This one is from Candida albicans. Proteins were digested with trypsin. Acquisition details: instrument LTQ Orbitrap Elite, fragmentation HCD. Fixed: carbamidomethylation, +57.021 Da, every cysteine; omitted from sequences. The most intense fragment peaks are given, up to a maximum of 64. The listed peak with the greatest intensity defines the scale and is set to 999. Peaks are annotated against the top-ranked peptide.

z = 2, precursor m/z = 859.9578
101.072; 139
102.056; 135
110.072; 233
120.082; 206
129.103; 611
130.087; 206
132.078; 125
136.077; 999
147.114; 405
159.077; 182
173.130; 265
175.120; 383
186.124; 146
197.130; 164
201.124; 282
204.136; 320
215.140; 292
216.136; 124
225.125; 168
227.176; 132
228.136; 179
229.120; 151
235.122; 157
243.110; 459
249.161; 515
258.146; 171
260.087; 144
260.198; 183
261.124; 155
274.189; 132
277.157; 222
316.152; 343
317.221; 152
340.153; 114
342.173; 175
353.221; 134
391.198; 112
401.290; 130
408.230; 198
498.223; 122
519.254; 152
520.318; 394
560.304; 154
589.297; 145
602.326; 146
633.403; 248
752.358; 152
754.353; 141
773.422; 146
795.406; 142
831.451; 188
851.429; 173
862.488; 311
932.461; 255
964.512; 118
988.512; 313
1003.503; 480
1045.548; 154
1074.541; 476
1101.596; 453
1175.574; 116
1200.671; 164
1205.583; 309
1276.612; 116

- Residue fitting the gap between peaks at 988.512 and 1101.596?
  The two peaks differ by 113.084; this matches leucine or isoleucine (L/I), residue mass 113.084.

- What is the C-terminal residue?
  K (lysine).

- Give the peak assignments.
  101.072 → immonium Q
129.103 → y1-H2O
130.087 → y1-NH3
136.077 → immonium Y
147.114 → y1
186.124 → y2-H2O
204.136 → y2
249.161 → a2
277.157 → b2
317.221 → y3
391.198 → b3
519.254 → b4
560.304 → y5
773.422 → y7
988.512 → y9
1101.596 → y10
1200.671 → y11

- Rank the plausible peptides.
  YINQVLSQNVDQLGK - 0.99
Looks chimeric with: ELDSAMAGDNCGVLLR [z=2] - y1 175.120, y3 401.290, y7 831.451, y9 1003.503, y10 1074.541, y11 1205.583